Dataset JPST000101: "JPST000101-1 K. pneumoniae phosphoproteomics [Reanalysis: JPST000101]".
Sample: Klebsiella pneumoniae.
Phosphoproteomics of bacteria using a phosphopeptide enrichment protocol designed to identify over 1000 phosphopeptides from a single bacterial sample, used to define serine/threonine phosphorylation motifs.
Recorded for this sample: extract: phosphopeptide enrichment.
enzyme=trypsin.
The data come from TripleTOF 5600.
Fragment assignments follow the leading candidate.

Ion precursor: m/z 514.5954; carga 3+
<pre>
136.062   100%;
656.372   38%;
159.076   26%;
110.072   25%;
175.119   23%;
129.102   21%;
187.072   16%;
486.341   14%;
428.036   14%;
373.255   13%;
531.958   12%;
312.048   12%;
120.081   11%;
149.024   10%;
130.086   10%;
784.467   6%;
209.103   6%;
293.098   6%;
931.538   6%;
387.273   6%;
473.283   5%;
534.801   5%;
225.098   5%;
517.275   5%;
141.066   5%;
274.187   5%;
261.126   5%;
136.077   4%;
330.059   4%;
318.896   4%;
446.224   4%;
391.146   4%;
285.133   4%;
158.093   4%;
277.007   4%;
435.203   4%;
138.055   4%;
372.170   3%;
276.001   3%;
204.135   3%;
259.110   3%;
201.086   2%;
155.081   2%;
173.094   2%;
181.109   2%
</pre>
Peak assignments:
| m/z | ion |
|---|---|
| 175.119 | y1 |
| 387.273 | y3 |
| 656.372 | y6 |
| 784.467 | y7 |
| 931.538 | y8 |
| 534.801 | y9(2+) |
| 187.072 | b2 |
| 158.093 | y1-NH3 |
| 159.076 | a2 |
| 110.072 | immonium H |
| 120.081 | immonium F |
Putative IDs:
1. DAAESHFKPGDVLR (99%)
Modifications: none
Formula: C67H104N20O22
Mass error: +0.6 ppm
Matched intensity: 35%
Protein: N(4)-acetylcytidine amidohydrolase (KPN78578_32640, A6TDQ4)
Position in protein: 27-40
Organism: Klebsiella pneumoniae
Observed mass: 1540.764 Da
Residues whose order the peaks leave open: D1-A2, A3-S5, P9-D11, V12-L13